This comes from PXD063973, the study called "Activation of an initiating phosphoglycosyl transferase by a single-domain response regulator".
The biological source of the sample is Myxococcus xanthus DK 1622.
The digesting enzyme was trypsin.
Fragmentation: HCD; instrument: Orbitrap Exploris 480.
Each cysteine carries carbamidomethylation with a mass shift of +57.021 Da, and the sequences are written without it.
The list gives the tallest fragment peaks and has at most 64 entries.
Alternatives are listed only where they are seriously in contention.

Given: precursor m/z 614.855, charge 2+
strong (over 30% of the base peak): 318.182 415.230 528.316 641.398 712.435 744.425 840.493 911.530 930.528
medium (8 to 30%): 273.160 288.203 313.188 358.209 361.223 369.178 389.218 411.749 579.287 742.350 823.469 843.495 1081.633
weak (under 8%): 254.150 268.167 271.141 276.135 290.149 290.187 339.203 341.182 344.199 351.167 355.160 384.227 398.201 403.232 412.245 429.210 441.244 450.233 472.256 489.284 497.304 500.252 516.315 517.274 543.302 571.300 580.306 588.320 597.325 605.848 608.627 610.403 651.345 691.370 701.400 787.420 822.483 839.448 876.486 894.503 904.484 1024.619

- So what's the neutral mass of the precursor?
  That works out to 1227.695 Da: (m/z − 1.00728) × 2.

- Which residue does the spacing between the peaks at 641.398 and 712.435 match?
  The spacing comes out at 71.037. That corresponds to alanine (A), residue mass 71.037.

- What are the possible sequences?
  FGIAQALLGNPK, 99%

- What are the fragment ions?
  * 911.530 = y9
* 712.435 = y7
* 840.493 = y8
* 641.398 = y6
* 318.182 = b3
* 415.230 = y4
* 528.316 = y5
* 823.469 = y8-17
* 389.218 = b4
* 1081.633 = y11
* 358.209 = y3
* 361.223 = a4
* 313.188 = int IAQ
* 894.503 = y9-17
* 500.252 = b5-17
* 605.848 = p-18(2+)
* 271.141 = int AQA
* 1024.619 = y10
* 384.227 = int IAQA
* 341.182 = y3-17
* 398.201 = y4-17
* 588.320 = b6
* 701.400 = b7
* 489.284 = a5
* 517.274 = b5
* 290.187 = a3
Probable second peptide in the scan: EGISVEVLDLR, 2+, precursor 615.34. Ions: y2 288.203, y3 403.232, y4 516.315, y6 744.425, y7 843.495, y8 930.528